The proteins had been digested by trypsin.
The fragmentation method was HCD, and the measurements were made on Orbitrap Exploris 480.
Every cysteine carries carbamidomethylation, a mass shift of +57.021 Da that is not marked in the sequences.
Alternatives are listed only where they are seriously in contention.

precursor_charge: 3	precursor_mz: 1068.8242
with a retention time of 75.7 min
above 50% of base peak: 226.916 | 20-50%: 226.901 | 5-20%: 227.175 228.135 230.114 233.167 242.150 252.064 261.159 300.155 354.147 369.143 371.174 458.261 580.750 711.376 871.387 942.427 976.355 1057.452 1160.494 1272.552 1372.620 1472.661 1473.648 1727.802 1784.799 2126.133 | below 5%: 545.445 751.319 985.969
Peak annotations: {"y6+": 871.387, "y7+ +A": 942.427, "y8+ +D": 1057.452, "y10+ +SQ": 1272.552, "y12+ +TV": 1472.661, "y15+ +PSA": 1727.802, "y16+ +G": 1784.799, "b3+ +CPI": 371.174, "b8+": 976.355, "b10+ +IA": 1160.494}
Peptide call: CPIMADQCIALFGPSATVSQDACFQFNR, 90%
Theoretical neutral mass: 3203.4297 Da; Bond coverage: 10 of 27; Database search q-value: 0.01